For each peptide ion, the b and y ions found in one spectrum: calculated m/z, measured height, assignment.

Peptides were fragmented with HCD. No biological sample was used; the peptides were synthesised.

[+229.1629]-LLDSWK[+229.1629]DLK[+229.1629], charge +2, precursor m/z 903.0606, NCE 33
343.25  380 [b1]
376.28  350 [y1]
456.34  220 [b2]
481.33  40 [y4++]
489.36  999 [y2]
571.37  679 [b3]
601.37  40 [b6++]
604.39  140 [y3]
617.88  749 [y6++]
658.40  80 [b4]
658.88  330 [b7++]
675.40  90 [y7++]
715.43  50 [b8++]
731.94  100 [y8++]
844.48  50 [b5]
961.64  90 [y4]
1147.72  40 [y5]
1201.73  60 [b6]
1234.76  260 [y6]
1316.76  290 [b7]
1349.78  60 [y7]
1462.87  70 [y8]

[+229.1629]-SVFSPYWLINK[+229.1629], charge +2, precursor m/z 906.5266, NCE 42
317.20  999 [b1]
376.28  360 [y1]
416.27  809 [b2]
490.32  509 [y2]
563.34  639 [b3]
603.40  310 [y3]
650.37  579 [b4]
716.49  190 [y4]
747.42  30 [b5]
902.57  100 [y5]
910.49  260 [b6]
1065.63  30 [y6]
1096.57  110 [b7]
1162.68  80 [y7]
1209.65  60 [b8]
1249.71  30 [y8]
1322.73  10 [b9]
1396.78  10 [y9]

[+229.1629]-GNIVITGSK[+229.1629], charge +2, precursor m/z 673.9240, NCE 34
287.19  250 [b1]
376.28  390 [y1]
401.23  949 [b2]
463.31  160 [y2]
514.32  899 [b3]
520.33  400 [y3]
613.39  999 [b4]
621.38  559 [y4]
726.47  410 [b5]
734.46  529 [y5]
827.52  180 [b6]
833.53  300 [y6]
884.54  60 [b7]
946.61  70 [y7]
971.57  40 [b8]
1060.66  50 [y8]

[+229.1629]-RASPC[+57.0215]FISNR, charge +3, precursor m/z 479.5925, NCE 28
175.12  729 [y1]
193.64  120 [b1++]
229.16  130 [b2++]
245.14  80 [y4++]
272.67  480 [b3++]
289.16  80 [y2]
318.68  70 [y5++]
321.20  260 [b4++]
376.19  949 [y3]
401.22  689 [b5++]
447.22  490 [y7++]
474.75  909 [b6++]
489.28  999 [y4]
531.29  939 [b7++]
544.34  60 [b3]
574.81  559 [b8++]
631.83  749 [b9++]
636.35  709 [y5]
796.38  150 [y6]
893.43  240 [y7]
948.49  50 [b6]

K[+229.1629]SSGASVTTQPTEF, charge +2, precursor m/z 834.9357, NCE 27
295.13  70 [y2]
396.18  30 [y3]
423.75  40 [b7++]
445.30  30 [b2]
474.27  80 [b8++]
493.23  999 [y4]
532.33  30 [b3]
588.82  60 [b10++]
621.29  60 [y5]
660.39  70 [b5]
687.87  30 [b12++]
747.42  70 [b6]
846.49  260 [b7]
947.54  140 [b8]
1048.58  120 [b9]
1176.64  849 [b10]